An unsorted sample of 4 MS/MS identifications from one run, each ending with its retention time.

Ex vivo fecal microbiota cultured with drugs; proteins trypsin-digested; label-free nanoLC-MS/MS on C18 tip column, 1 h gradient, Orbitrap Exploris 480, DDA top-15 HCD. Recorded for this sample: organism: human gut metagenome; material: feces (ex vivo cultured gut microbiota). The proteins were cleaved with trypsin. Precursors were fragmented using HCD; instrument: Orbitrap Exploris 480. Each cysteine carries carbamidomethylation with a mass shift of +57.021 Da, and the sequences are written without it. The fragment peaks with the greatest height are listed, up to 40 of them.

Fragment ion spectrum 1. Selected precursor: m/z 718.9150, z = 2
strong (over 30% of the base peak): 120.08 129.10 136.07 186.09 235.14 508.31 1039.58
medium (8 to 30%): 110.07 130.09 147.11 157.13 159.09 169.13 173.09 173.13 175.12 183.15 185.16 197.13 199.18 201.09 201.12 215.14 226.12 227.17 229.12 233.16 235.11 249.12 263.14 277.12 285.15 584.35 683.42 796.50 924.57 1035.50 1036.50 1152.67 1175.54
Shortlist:
1) ANVLDQIVRPQLA, 0.99
Peak annotations:
584.35  y5
683.42  y6
796.50  y7
924.57  y8
1039.58  y9
1152.67  y10
186.09  b2
285.15  b3
RT: 42.2 min

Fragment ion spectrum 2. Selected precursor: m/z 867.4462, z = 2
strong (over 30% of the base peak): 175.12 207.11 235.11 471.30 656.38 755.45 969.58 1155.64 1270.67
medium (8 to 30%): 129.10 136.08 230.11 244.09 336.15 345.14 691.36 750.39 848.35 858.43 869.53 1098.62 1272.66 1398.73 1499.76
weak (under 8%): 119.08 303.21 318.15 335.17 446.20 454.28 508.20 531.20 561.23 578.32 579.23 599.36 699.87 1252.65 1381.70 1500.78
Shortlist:
1) AYTQDGETLVGQPAKR, 0.99
Peak annotations:
175.12  y1
303.21  y2
471.30  y4
599.36  y5
656.38  y6
755.45  y7
969.58  y9
1098.62  y10
1155.64  y11
578.32  y11(2+)
1270.67  y12
1398.73  y13
699.87  y13(2+)
750.39  y14(2+)
235.11  b2
336.15  b3
454.28  y4-NH3
1252.65  y12-H2O
1381.70  y13-NH3
691.36  y13-NH3(2+)
318.15  b3-H2O
446.20  b4-H2O
561.23  b5-H2O
207.11  a2
858.43  parent-H2O(2+)
230.11  TQ internal
244.09  QD internal
345.14  TQD internal
508.20  YTQD internal
136.08  Imm-Y
RT: 19.9 min

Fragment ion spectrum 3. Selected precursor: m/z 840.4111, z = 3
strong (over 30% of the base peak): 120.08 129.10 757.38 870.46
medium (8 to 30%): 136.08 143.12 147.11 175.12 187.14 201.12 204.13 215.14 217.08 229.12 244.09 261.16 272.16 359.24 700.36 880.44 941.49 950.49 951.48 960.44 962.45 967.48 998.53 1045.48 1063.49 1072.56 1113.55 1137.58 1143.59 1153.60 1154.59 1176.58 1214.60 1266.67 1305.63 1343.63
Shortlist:
1) TDLDKLEM[Oxidation]TIETN[Deamidated]GAIGPEDALR, 0.99
Peak annotations:
175.12  y1
359.24  y3
700.36  y6
757.38  y7
870.46  y8
941.49  y9
998.53  y10
1113.55  y11
1214.60  y12
1343.63  y13
217.08  b2
962.45  b8
1063.49  b9
1176.58  b10
1305.63  b11
1045.48  b9-H2O
187.14  TI-CO internal
201.12  DL-CO internal
215.14  TI internal
229.12  DL internal
244.09  N[Deamidated]GA internal
RT: 45.1 min

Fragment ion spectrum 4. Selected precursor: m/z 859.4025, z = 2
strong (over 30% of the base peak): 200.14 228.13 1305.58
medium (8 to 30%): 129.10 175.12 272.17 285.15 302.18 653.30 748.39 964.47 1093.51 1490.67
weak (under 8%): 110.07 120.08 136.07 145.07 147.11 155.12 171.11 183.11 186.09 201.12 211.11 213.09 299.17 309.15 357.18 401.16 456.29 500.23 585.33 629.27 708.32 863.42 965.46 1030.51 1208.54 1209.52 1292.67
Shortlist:
1) NLGQPDETDYEAIPR, 0.99
Peak annotations:
175.12  y1
272.17  y2
456.29  y4
585.33  y5
748.39  y6
863.42  y7
964.47  y8
1093.51  y9
1208.54  y10
1305.58  y11
653.30  y11(2+)
1490.67  y13
228.13  b2
285.15  b3
708.32  y12-H2O(2+)
211.11  b2-NH3
200.14  a2
171.11  LG internal
186.09  GQ internal
213.09  PD internal
299.17  LGQ internal
136.07  Imm-Y
RT: 29.2 min